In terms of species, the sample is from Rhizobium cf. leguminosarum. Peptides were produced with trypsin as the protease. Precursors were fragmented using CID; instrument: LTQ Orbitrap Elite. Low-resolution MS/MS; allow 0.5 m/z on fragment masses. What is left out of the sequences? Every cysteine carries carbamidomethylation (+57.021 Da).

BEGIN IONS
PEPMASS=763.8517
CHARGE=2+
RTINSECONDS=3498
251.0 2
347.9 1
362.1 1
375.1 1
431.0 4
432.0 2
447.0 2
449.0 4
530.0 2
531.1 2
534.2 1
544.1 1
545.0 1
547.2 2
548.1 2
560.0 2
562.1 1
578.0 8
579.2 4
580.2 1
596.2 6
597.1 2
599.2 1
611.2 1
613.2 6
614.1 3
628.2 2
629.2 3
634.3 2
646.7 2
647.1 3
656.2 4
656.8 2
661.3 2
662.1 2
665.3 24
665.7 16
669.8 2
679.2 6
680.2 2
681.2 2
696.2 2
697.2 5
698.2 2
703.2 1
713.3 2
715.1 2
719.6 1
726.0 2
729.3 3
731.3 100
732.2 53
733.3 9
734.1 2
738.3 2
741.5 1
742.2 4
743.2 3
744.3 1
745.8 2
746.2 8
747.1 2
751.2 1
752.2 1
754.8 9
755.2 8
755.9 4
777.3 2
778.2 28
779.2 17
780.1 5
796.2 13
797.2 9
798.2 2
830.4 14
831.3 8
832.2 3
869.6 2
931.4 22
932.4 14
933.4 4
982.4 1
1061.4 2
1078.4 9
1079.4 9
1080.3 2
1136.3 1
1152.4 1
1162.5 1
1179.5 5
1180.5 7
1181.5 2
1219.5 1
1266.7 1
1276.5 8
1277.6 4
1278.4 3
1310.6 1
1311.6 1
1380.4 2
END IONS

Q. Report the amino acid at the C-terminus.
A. K, lysine.

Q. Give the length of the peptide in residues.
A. A total of 14 residues.

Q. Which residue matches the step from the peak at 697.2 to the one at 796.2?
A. Gap 99.0: valine (V), residue mass 99.1.

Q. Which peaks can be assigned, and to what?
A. y7 731.3, y8 +V 830.4, y9 +T 931.4, y10 +F 1078.4, y11 +T 1179.5, b4 449.0, b5 +F 596.2, b6 +T 697.2, b7 +V 796.2, b4-H2O 431.0, b5-H2O 578.0, b6-H2O 679.2, b7-H2O 778.2, prec-H2O²⁺ 754.8, b5 isotope 597.1, b6 isotope 698.2, y7 isotope 732.2, b7-H2O isotope 779.2, y8 isotope 831.3, y9 isotope 932.4

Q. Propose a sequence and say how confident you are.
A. TDMTFTVPSGDVEK (confidence 0.99)

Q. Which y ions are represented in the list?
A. y7, y8, y9, y10 and y11.